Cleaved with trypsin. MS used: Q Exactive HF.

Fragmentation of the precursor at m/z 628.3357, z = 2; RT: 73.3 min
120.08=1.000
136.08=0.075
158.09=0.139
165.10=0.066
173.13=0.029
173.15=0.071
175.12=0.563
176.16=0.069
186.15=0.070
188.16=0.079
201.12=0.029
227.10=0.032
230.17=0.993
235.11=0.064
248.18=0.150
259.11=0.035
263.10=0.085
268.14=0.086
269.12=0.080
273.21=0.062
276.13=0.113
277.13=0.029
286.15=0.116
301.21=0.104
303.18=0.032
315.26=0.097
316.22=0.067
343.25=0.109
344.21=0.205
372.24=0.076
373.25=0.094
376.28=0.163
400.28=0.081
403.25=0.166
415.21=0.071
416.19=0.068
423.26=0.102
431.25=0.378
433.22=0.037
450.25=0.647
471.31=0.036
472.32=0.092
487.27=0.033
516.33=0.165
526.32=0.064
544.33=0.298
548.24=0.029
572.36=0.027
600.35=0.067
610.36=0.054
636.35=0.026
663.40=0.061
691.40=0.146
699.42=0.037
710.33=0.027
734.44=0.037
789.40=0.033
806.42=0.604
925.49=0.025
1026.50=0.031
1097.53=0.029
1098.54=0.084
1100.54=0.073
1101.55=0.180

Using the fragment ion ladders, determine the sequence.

The precursor appears at m/z 628.3357 with charge 2+; its neutral mass is 1254.657 Da.

y series | from C-terminus | start H2O + H+ (19.018):
y1 175.12: +156.10 = R
y2 303.18: +128.06 = Q
y3 450.25: +147.07 = F
Gap between the last y ion and the whole peptide (MH+): 805.41 = an open gap

Reading the b ions from the N-terminus, with a proton (1.007) as the start:
b1 344.21: +343.20 = N with the terminal +229.16
b2 431.25: +87.04 = S
b3 544.33: +113.08 = L/I
b4 691.40: +147.07 = F
b5 806.42: +115.02 = D
From: last b ion; to: whole peptide (MH+ - H2O); difference: 431.23 = an open gap

Peptide matched to the spectrum: (+229.16)-NSLFDFQR, computed mass 1254.656 Da. These steps cannot tell L from I.

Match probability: 0.99
Assigned peaks: imm F at 120.08, y1-NH3 at 158.09, internal-SL-CO at 173.13, y1 at 175.12, internal-SL at 201.12, intact tag at 230.17, internal-FD-CO at 235.11, internal-FD at 263.10, internal-FQ at 276.13, y2-NH3 at 286.15, y2 at 303.18, a1 at 316.22, b1 at 344.21, a2 at 403.25, b2 at 431.25, y3-NH3 at 433.22, y3 at 450.25, a3 at 516.33, b3-H2O at 526.32, b3 at 544.33, y4-NH3 at 548.24, a4 at 663.40, b4 at 691.40, b5-NH3 at 789.40, b5 at 806.42